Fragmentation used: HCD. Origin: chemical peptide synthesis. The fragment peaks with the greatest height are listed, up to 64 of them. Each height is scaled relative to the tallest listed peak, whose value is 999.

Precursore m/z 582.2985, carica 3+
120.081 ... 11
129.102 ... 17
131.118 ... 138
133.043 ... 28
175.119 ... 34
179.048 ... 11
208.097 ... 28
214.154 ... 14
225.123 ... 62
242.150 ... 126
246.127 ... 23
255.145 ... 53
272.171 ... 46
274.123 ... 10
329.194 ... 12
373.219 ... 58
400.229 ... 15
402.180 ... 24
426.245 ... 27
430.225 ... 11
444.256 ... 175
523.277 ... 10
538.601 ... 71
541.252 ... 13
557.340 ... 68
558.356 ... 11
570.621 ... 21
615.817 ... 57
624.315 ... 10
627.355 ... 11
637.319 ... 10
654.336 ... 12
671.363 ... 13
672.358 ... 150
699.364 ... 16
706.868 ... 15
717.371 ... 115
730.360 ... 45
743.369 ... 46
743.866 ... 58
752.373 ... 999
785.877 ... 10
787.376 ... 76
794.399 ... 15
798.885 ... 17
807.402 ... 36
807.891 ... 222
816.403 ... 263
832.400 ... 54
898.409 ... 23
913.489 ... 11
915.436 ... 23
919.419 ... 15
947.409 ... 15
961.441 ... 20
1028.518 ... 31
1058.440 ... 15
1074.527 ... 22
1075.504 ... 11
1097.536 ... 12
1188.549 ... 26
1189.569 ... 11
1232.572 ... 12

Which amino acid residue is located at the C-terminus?
Arginine (R).

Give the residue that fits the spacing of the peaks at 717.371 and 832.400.
The two peaks differ by 115.029; this matches aspartate (D), residue mass 115.027.

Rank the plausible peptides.
LQC[+57.0215]LRLEDC[+57.0215]LATPR
Probability correct: 0.99

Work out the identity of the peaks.
ion	m/z
y1	175.119
y2	272.171
y3	373.219
y4	444.256
y5	557.340
y6	717.371
y7	832.400
y8	961.441
y9	1074.527
y10^2	615.817
y11^2	672.358
y12^2	752.373
y13^2	816.403
b2	242.150
b3	402.180
b5	671.363
b7	913.489
b8	1028.518
b9	1188.549
y2-NH3	255.145
y4-H2O	426.245
y6-H2O	699.364
y12-H2O^2	743.369
y12-NH3^2	743.866
y13-H2O^2	807.402
y13-NH3^2	807.891
b2-NH3	225.123
b5-NH3	654.336
a2	214.154
int(C[+57.0215]L-CO)	246.127
int(C[+57.0215]L)	274.123
int(C[+57.0215]LR)	430.225
immonium C(cam)	133.043

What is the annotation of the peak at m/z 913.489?
m/z 913.489 corresponds to b7, i.e. the first 7 residues (LQCLRLE), charge 1+.